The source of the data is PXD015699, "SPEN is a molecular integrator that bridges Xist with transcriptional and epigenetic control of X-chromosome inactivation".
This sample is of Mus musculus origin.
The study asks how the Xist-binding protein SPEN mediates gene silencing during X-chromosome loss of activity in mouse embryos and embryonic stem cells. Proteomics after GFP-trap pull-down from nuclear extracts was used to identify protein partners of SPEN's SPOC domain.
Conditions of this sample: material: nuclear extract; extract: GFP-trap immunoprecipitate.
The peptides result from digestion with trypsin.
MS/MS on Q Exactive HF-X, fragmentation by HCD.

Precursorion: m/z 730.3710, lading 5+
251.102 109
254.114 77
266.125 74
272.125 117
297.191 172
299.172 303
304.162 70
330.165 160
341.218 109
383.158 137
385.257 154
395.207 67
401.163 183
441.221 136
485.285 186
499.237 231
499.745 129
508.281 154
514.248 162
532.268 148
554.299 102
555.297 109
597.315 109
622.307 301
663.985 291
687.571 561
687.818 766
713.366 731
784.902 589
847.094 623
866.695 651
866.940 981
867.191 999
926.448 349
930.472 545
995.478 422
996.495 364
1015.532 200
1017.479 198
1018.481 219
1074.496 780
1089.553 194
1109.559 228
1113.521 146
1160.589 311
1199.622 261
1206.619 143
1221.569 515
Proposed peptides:
1) SPSELFAQHIVTIVHHVKEHHFGSSGMTLHER (90%)
Mods: none
Theoretical neutral mass: 3646.8216 Da
Taxon: Mus musculus
Residues whose order the peaks leave open: S1-S3, A7-H9, I10-H16, V17-H21, S24-T28, E31-R32
Fragment annotation:
* 1074.496 = y10
* 1221.569 = y11
* 996.495 = y26+++
* 926.448 = y16++
* 1160.589 = y20-H2O++
* 499.237 = b9++
* 1018.481 = y9 iso1
* 1017.479 = y9
* 401.163 = b4
* 514.248 = b5
* 330.165 = int(SEL)
* 383.158 = b4-H2O
* 441.221 = y3
* 272.125 = b3
* 554.299 = y4
* 254.114 = b3-H2O
* 304.162 = y2